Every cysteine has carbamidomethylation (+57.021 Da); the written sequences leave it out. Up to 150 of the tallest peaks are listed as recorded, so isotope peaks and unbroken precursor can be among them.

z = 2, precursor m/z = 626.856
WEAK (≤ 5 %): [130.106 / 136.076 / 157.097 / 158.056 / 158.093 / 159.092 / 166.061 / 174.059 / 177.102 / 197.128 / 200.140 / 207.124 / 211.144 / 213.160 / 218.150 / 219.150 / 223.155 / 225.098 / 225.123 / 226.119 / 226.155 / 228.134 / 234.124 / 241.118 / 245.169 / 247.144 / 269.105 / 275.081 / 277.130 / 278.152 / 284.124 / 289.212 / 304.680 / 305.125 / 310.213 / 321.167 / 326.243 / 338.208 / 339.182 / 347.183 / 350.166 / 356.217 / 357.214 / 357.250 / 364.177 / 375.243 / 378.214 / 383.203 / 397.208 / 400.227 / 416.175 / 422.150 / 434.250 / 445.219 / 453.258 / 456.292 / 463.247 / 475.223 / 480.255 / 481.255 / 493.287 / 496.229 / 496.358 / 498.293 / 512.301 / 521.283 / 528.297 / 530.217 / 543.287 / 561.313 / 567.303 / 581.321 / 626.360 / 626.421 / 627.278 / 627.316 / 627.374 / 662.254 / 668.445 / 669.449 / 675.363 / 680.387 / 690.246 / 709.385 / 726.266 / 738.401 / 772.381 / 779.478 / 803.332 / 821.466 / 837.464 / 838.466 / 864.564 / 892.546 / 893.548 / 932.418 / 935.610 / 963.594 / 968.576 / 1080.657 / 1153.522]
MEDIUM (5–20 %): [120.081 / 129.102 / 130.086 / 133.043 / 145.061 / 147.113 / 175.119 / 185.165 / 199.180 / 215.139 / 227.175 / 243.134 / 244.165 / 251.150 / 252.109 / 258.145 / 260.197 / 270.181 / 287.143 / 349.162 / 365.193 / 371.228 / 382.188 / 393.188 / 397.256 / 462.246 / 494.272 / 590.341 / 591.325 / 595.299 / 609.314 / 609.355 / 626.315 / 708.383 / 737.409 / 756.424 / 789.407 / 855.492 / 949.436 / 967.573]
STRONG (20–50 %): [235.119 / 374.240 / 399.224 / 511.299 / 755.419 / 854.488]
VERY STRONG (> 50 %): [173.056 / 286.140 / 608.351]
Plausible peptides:
1. (+43.01)-ELIVFPHNLK - 99%
Modified residues: carbamylation on the N-terminus; Molecular formula: C59H93N15O15; Monoisotopic mass: 1251.6976 Da; Explained intensity: 72%; Cleavages seen: 9 of 9; Measured neutral mass: 1251.697 Da; Stretches of unproven order: none
Fragment matches: b2 (286.140); b1 (173.056); y5 (608.351); y7 (854.488); y6 (755.419); y4 (511.299); b3 (399.224); y3 (374.240); internal PH (235.119); internal PHN (349.162); a1 (145.061); y8 (967.573); immonium F (120.081); internal PHNL (462.246); y1 (147.113); y5 M+1 (609.355); internal HN (252.109); internal LI-28 (199.180); y1-18 (129.102); y7 M+1 (855.492); internal IV-28 (185.165); a2 (258.145); y5-17 (591.325); y6 M+1 (756.424); a3 (371.228); y1-17 (130.086); internal LI (227.175); internal FPH (382.188); y2 (260.197); internal HNL (365.193); b2 M+1 (287.143); y4-17 (494.272); internal IV (213.160); internal FPHN (496.229); y6^2 (378.214); y3-17 (357.214); y9 (1080.657); y4 M+1 (512.301); y8 M+1 (968.576); b4 (498.293); internal VF (247.144); y5^2 (304.680); internal VFPH (481.255); y4-18 (493.287); internal NL-28 (200.140); internal VF-28 (219.150); y3 M+1 (375.243); internal PH-28 (207.124); internal LIV (326.243); b3 M+1 (400.227); internal NL (228.134); b1 M+1 (174.059); y7-17 (837.464); internal PHNL M+1 (463.247); y1-18 M+1 (130.106); y7-17 M+1 (838.466); internal PHN M+1 (350.166)

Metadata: This one is from Homo sapiens. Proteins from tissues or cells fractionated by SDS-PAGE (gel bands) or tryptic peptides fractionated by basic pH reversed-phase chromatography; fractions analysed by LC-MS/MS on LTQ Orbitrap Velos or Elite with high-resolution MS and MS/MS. Sample conditions: clinical group: histologically normal; time: adult; material: CD4+ T cells; extract: basic reversed-phase peptide fractionation; method: basic reversed-phase fractionation, LTQ Orbitrap Elite; fraction: 16. Enzyme: trypsin. The peptide ions were fragmented by HCD.